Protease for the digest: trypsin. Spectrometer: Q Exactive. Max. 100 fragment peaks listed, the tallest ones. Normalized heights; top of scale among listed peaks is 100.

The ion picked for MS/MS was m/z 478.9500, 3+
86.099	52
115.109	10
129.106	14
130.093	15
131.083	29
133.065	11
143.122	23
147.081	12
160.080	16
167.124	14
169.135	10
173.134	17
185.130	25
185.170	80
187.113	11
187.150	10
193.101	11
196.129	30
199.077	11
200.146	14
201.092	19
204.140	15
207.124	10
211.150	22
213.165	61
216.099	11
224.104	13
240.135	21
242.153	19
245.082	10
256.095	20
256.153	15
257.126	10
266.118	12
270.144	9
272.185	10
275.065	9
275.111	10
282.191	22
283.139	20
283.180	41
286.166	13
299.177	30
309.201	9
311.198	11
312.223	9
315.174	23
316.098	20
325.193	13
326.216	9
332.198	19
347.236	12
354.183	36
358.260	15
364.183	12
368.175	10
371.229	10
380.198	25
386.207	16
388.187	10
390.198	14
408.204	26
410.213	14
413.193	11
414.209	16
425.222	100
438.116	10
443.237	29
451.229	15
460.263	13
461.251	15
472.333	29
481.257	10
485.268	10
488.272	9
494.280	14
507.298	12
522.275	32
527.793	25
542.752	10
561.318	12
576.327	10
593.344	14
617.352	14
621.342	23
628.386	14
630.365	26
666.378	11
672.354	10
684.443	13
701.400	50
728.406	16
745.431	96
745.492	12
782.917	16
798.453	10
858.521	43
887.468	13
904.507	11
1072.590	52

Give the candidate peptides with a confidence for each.
NPAAAPVLAGLQQGK
Confidence: high

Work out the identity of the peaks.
{"86.099": "imm L/I", "129.106": "y1-18", "187.113": "y2-17", "204.140": "y2", "240.135": "int(PAA)", "242.153": "int(LAG)", "266.118": "b3-17", "283.139": "b3", "299.177": "int(GLQ)", "315.174": "y3-17", "332.198": "y3", "354.183": "b4", "408.204": "b5-17", "425.222": "b5", "443.237": "y4-17", "460.263": "y4", "494.280": "a6", "507.298": "int(PAAAPV)", "522.275": "b6", "593.344": "a7", "621.342": "b7", "630.365": "y6", "701.400": "y7"}

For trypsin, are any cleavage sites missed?
Missed cleavages: none.

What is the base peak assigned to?
m/z 425.222 corresponds to b5, i.e. the first 5 residues (NPAAA), charge 1+.

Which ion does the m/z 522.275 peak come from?
The ion observed at m/z 522.275 is b6. It represents the first 6 residues (NPAAAP), charge 1+.